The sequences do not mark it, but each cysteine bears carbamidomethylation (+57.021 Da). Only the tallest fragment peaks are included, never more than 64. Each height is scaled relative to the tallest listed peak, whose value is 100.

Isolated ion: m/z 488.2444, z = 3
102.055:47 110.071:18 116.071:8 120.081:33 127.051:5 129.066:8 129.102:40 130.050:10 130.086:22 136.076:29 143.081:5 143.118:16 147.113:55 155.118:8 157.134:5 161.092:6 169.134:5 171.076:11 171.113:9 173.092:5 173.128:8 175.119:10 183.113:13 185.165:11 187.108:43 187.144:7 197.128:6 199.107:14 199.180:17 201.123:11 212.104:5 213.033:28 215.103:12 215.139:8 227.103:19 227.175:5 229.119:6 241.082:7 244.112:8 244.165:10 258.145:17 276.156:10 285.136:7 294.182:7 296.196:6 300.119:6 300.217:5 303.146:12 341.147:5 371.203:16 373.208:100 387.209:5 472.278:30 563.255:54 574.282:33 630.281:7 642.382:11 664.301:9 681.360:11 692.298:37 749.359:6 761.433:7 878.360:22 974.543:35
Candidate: YRAGDEEGIVPEK
Confidence in the match: 0.99
Modifications: none | Matched intensity: 58% | Cleavages seen: 8 of 12 | From protein: Titin isoform X1 (ttn.2, A0AC58GHF7) | Precursor neutral mass: 1461.711 Da
Peaks accounted for: 102.055: immonium E | 129.066: int AG | 129.102: y1-H2O | 130.086: y1-NH3 | 136.076: immonium Y | 143.118: int GI-CO | 147.113: y1 | 169.134: int VP-CO | 171.113: int GI | 187.108: y3²⁺ | 197.128: int VP | 199.107: int PE-CO | 227.103: int PE | 258.145: y2-H2O | 276.156: y2 | 303.146: b2-NH3 | 373.208: y3 | 472.278: y4 | 563.255: b5 | 642.382: y6 | 664.301: a6 | 692.298: b6 | 878.360: b8

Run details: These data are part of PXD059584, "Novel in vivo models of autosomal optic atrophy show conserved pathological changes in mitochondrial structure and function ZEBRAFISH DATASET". Sample source (organism): Danio rerio. Sample conditions: material: larval heads. Enzyme used for proteolysis: trypsin. Source instrument: Q Exactive. Charge deconvolution was applied to those fragments whose charge was readable.